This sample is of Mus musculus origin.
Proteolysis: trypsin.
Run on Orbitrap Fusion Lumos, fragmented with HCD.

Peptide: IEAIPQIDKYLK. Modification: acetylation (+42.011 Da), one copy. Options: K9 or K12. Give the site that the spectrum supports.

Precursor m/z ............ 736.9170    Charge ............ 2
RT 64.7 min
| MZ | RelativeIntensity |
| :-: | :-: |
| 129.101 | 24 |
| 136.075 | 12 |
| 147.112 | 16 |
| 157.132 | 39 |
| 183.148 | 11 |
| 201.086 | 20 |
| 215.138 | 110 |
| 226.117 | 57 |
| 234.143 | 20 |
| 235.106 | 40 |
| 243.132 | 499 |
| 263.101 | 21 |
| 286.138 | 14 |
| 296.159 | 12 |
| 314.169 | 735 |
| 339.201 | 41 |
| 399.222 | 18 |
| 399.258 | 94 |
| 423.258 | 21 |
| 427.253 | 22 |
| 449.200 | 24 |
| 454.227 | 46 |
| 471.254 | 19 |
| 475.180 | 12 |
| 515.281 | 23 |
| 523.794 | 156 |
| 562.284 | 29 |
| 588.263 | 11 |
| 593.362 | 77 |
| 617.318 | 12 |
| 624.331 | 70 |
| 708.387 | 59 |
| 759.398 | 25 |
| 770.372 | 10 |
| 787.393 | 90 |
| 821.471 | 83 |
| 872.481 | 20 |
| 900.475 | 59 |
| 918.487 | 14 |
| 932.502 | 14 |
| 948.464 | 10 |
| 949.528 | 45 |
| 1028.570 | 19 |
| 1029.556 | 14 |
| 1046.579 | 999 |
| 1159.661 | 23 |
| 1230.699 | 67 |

Localized to K9: IEAIPQIDK(ac)YLK. The assignment to K9 agrees with y1 at 147.112 and y3 at 423.258, while the assignment to K12 does not.

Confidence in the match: probable
Fragment assignments: 129.101 y1-18, 136.075 Imm-Y, 147.112 y1, 201.086 int. EA, 215.138 a2, 226.117 int. PQ, 243.132 b2, 286.138 int. DK(ac), 296.159 b3-18, 314.169 b3, 339.201 int. IPQ, 399.222 int. IDK(ac), 399.258 a4, 423.258 y3, 427.253 b4, 449.200 int. DK(ac)Y, 454.227 int. PQID, 515.281 y8-17^2, 523.794 y8^2, 562.284 int. IDK(ac)Y, 593.362 y4, 624.331 int. PQIDK(ac), 708.387 y5, 787.393 int. PQIDK(ac)Y, 821.471 y6, 932.502 y7-17, 949.528 y7, 1028.570 y8-18, 1029.556 y8-17, 1046.579 y8, 1159.661 y9, 1230.699 y10